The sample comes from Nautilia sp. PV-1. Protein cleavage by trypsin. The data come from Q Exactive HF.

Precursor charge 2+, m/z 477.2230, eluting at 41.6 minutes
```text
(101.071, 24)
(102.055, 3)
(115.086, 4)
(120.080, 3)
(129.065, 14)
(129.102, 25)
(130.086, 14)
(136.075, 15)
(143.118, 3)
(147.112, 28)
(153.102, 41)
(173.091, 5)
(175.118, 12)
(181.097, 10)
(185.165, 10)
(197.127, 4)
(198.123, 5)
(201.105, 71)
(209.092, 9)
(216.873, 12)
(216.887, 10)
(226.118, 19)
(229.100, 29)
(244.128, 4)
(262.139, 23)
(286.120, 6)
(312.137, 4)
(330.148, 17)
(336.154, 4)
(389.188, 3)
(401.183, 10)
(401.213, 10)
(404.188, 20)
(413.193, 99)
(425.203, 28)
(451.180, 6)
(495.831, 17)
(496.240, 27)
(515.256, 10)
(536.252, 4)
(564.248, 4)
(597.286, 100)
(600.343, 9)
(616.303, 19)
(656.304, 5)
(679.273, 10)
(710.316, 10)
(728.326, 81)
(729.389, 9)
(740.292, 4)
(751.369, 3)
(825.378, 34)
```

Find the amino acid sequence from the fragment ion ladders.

The neutral mass of the precursor (m/z 477.2230, 2+) is 952.431 Da.

Here is the y series, read from the C-terminus and starting from water plus a proton (19.018):
y1 147.112: +128.094 = K
y2 262.139: +115.027 = D
y3 425.203: +163.064 = Y
y4 496.240: +71.037 = A
y5 597.286: +101.046 = T
y6 728.326: +131.040 = M
y7 825.378: +97.052 = P
Taking the last y ion from MH+ leaves 128.06 = a gap (could be Q, or A + G, in either order)

Reading from the N-terminal end, the b series starts at a proton (1.007):
b ion 129.065: +128.058 = a gap (could be Q, or A + G, in either order)
b ion 226.118: +97.053 = P

These singly charged ions give only part of the sequence: <128.058>PMTAYDK.

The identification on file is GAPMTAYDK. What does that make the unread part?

GA weighs 128.059, for the gap of 128.058.
Whole peptide: calculated 952.432 Da, measured 952.431.

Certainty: 99%
What each peak is:
101.071: a2
129.065: b2
129.102: y1-H2O
130.086: y1-NH3
136.075: imm Y
147.112: y1
173.091: TA internal
198.123: a3
201.105: PM-CO internal
226.118: b3
229.100: PM internal
244.128: y2-H2O
262.139: y2
312.137: PMT-H2O internal
330.148: PMT internal
336.154: TAY internal
401.183: APMT internal
404.188: y7-H2O(2+)
413.193: y7(2+)
425.203: y3
451.180: TAYD internal
496.240: y4
564.248: PMTAY internal
597.286: y5
679.273: PMTAYD internal
710.316: y6-H2O
728.326: y6
825.378: y7